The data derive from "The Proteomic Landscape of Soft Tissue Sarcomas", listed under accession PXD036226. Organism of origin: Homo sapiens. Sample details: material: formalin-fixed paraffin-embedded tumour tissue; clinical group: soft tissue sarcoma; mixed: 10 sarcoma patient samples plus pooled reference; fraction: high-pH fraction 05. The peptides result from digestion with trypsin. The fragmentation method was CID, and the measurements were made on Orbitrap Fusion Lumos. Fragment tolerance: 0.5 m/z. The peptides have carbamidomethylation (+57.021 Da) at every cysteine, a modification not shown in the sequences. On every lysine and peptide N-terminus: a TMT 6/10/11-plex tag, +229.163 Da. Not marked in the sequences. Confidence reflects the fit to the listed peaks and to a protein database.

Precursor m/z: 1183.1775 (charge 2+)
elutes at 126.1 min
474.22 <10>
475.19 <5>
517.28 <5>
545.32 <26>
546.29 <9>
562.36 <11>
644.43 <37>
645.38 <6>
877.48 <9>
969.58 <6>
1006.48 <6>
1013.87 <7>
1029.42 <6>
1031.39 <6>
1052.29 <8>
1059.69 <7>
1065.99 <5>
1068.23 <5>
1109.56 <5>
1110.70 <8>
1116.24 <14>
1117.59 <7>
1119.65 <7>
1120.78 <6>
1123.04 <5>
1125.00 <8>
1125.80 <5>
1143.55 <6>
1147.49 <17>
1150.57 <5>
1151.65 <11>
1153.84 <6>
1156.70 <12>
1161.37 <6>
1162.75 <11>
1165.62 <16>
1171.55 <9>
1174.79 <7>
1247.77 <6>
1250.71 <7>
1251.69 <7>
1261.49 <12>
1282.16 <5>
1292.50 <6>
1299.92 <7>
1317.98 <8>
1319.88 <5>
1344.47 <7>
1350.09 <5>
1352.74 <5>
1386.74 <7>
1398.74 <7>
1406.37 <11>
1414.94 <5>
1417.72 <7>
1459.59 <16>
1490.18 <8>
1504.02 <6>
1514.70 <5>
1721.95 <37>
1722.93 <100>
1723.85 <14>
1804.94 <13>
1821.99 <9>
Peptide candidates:
1. LMAVPNLFMLETVDSVK (secure)
Matched intensity: 26%
Organism: Homo sapiens
Assigned peaks:
474.22 <10> b2+
475.19 <5> ?
517.28 <5> a3+
545.32 <26> b3+
546.29 <9> b3+ iso1
562.36 <11> y3+
644.43 <37> b4+
645.38 <6> b4+ iso1
877.48 <9> y6+
969.58 <6> ?
1006.48 <6> y7+
1013.87 <7> ?
1029.42 <6> ?
1031.39 <6> ?
1052.29 <8> ?
1059.69 <7> ?
1065.99 <5> ?
1068.23 <5> ?
1109.56 <5> ?
1110.70 <8> ?
1116.24 <14> ?
1117.59 <7> ?
1119.65 <7> y8+
1120.78 <6> y8+ iso1
1123.04 <5> ?
1125.00 <8> ?
1125.80 <5> ?
1143.55 <6> ?
1147.49 <17> ?
1150.57 <5> ?
1151.65 <11> ?
1153.84 <6> ?
1156.70 <12> ?
1161.37 <6> ?
1162.75 <11> ?
1165.62 <16> ?
1171.55 <9> ?
1174.79 <7> ?
1247.77 <6> ?
1250.71 <7> y9+
1251.69 <7> ?
1261.49 <12> ?
1282.16 <5> ?
1292.50 <6> ?
1299.92 <7> ?
1317.98 <8> ?
1319.88 <5> ?
1344.47 <7> ?
1350.09 <5> ?
1352.74 <5> ?
1386.74 <7> ?
1398.74 <7> ?
1406.37 <11> ?
1414.94 <5> ?
1417.72 <7> ?
1459.59 <16> ?
1490.18 <8> ?
1504.02 <6> ?
1514.70 <5> ?
1721.95 <37> y13+
1722.93 <100> ?
1723.85 <14> ?
1804.94 <13> ?
1821.99 <9> ?